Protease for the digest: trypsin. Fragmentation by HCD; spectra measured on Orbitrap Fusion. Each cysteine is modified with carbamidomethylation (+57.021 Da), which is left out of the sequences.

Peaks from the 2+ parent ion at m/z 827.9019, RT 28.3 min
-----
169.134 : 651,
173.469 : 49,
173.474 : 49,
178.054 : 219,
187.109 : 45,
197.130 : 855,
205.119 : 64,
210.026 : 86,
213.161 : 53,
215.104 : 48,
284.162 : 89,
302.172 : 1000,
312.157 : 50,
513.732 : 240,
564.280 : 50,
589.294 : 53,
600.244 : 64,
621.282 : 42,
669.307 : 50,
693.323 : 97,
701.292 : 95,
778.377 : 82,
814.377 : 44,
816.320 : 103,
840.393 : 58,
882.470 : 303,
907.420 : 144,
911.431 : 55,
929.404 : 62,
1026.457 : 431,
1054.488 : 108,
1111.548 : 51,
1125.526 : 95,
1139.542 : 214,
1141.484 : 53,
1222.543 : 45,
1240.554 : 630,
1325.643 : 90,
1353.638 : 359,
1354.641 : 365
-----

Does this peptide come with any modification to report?
No modification to report.

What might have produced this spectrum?
VDPIDTHEFADIPVS
Confidence: near certain, 99%

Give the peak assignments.
187.109,a2
205.119,y2
215.104,b2
284.162,a3
302.172,y3
312.157,b3
564.280,internal-PIDTH
693.323,internal-PIDTHE
778.377,b7
907.420,b8
1054.488,b9
1125.526,b10
1222.543,b11-H2O
1240.554,b11
1325.643,y12-H2O
1353.638,b12
1354.641,b12 13C